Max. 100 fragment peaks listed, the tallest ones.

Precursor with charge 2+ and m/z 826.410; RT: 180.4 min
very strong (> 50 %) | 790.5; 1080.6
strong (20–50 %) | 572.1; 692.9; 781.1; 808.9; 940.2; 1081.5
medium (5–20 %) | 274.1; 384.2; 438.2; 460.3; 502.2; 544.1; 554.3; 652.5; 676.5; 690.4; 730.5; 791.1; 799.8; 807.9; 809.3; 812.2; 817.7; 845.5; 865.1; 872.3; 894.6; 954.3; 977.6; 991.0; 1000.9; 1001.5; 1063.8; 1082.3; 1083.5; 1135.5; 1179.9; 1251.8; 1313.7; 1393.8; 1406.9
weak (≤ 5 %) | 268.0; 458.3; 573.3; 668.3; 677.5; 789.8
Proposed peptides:
1) SWQAVWLENDYIK | firm
Elemental formula: C78H110N18O22
Intensity explained: 38%
Bond coverage: 6 of 12
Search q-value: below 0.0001
Protein match: Uncharacterized protein YphG (yphG, P76585)
Residues: 57-69
Annotated peaks: 1080.6 -> y8 | 781.1 -> y6 | 572.1 -> b5 | 1081.5 -> y8 isotope | 652.5 -> y5 | 894.6 -> y7 | 730.5 -> a6 | 817.7 -> parent-H2O^2 | 274.1 -> b2 | 554.3 -> b5-H2O | 1179.9 -> y9 | 384.2 -> b3-H2O | 573.3 -> b5 isotope

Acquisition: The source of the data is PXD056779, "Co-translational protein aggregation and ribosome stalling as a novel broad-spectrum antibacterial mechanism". The origin of the sample is Escherichia coli. Recorded for this sample: material: cells. The peptides result from digestion with trypsin. The instrument used was LTQ Orbitrap Elite. Fragment masses are of low resolution, good to about 0.5 m/z.